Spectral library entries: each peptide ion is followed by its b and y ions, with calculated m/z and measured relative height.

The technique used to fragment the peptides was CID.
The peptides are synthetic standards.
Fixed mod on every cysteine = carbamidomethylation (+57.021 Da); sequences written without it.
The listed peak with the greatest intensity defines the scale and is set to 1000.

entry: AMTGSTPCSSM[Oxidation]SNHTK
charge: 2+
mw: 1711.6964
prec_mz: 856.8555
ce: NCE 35
m_z: [248.160,304.133,361.154,385.219,448.186,499.262,549.234,582.742,586.294,633.266,646.286,705.293,733.279,733.330,755.817,783.803,820.362,821.337,907.394,980.381,1067.424,1127.417,1164.477,1214.449,1265.525,1328.492,1352.557,1409.578,1465.550,1566.598]
h: [3,5,13,23,26,23,45,90,67,93,22,109,59,59,177,87,118,264,77,18,7,14,1000,22,75,27,14,11,28,6]
annotation: ["y2","b3","b4","y3","b5","y4","b6","y10(2+)","y5","y11(2+)","b7","y13(2+)","b14(2+)","y6","y14(2+)","b15(2+)","y7","y15(2+)","y8","b10","y9","b11","y10","b12","y11","b13","y12","y13","b14","b15"]

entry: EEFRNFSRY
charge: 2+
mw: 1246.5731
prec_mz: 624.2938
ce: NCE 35
m_z: [182.081,259.092,338.182,406.161,412.190,421.717,425.214,455.706,495.251,533.757,559.773,562.262,572.283,676.305,686.326,823.373,842.427,910.405,989.495,1066.506]
h: [9,10,16,11,19,8,89,1,1000,349,286,40,50,16,123,23,2,27,1,9]
annotation: ["y1","b2","y2","b3","b6(2+)","y6(2+)","y3","b7(2+)","y7(2+)","b8(2+)","y8(2+)","b4","y4","b5","y5","b6","y6","b7","y7","b8"]

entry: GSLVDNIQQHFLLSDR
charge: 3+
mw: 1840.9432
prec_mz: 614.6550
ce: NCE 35
m_z: [175.119,258.145,290.146,302.177,357.213,375.711,377.178,444.240,472.240,490.262,508.270,546.775,572.299,586.283,603.346,620.309,628.841,676.852,685.862,699.367,733.394,743.376,750.414,776.910,792.910,827.426,834.423,849.452,887.473,892.968,955.484,1015.532,1092.543,1143.591,1239.612,1352.696]
h: [2,52,3,1,66,1,31,24,25,87,30,5,69,9,116,6,68,59,213,21,22,1000,11,4,681,7,9,85,5,1,5,5,1,2,1,1]
annotation: ["y1","b3","y2","y5(2+)","b4","y6(2+)","y3","y7(2+)","b5","y4","y8(2+)","b10(2+)","y9(2+)","b6","y5","b11(2+)","y10(2+)","b12(2+)","y11(2+)","b7","b13(2+)","y12(2+)","y6","b14(2+)","y13(2+)","b8","b15(2+)","y14(2+)","y7","y15(2+)","b9","y8","b10","y9","b11","b12"]

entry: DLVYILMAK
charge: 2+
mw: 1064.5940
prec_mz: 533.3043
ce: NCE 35
m_z: [218.150,229.118,288.183,328.187,349.190,369.715,419.249,462.274,475.791,491.250,575.359,604.334,717.418,738.422,837.490,848.459,919.496]
h: [25,416,1,343,190,2,79,120,4,96,130,89,147,1000,688,57,33]
annotation: ["y2","b2","y5(2+)","b3","y3","y6(2+)","y7(2+)","y4","y8(2+)","b4","y5","b5","b6","y6","y7","b7","b8"]

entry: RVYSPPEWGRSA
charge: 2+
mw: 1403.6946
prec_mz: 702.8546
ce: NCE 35
m_z: [256.177,333.188,350.692,353.169,390.210,415.214,419.240,450.222,493.738,506.272,508.253,536.764,575.270,576.289,603.325,614.815,658.331,705.331,802.384,829.420,899.437,986.469,1015.500,1072.521,1149.532,1248.601,1315.654]
h: [17,12,4,7,53,12,55,17,6,268,31,29,22,899,69,569,321,8,116,1000,267,66,146,65,171,164,2]
annotation: ["b2","y3","b6(2+)","y6(2+)","y4","b7(2+)","b3","y8(2+)","y9(2+)","b4","b8(2+)","b9(2+)","y10(2+)","y5","b5","b10(2+)","b11(2+)","y6","y7","b7","y8","y9","b8","b9","y10","y11","b11"]

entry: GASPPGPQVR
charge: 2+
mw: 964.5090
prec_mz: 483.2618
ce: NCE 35
m_z: [175.119,216.098,274.187,313.151,327.190,375.716,410.203,419.233,454.751,467.225,499.299,556.320,564.278,653.373,692.336,750.426,791.405,837.458,908.495]
h: [8,21,6,12,14,1000,310,403,13,10,11,9,1,70,3,60,10,8,1]
annotation: ["y1","b3","y2","b4","y6(2+)","y7(2+)","b5","y8(2+)","y9(2+)","b6","y4","y5","b7","y6","b8","y7","b9","y8","y9"]

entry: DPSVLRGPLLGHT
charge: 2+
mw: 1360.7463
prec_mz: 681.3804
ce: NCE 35
m_z: [213.087,257.124,300.119,314.146,319.187,334.690,363.201,399.187,427.230,468.269,482.290,512.271,524.811,531.825,540.314,553.322,575.341,621.851,623.867,637.367,668.373,694.388,725.394,822.447,850.489,935.531,963.573,1048.615,1062.642,1105.636,1149.674,1242.695,1246.727]
h: [2,9,3,20,1,1,3,2,15,1,2,6,3,6,3,24,30,145,1000,17,16,20,10,3,18,26,29,67,4,49,4,1,1]
annotation: ["b2","y2","b3","y3","y6(2+)","b6(2+)","b7(2+)","b4","y4","b9(2+)","y9(2+)","b5","b10(2+)","y10(2+)","y5","b11(2+)","y11(2+)","b12(2+)","y12(2+)","y6","b6","y7","b7","b8","y8","b9","y9","b10","y10","b11","y11","b12","y12"]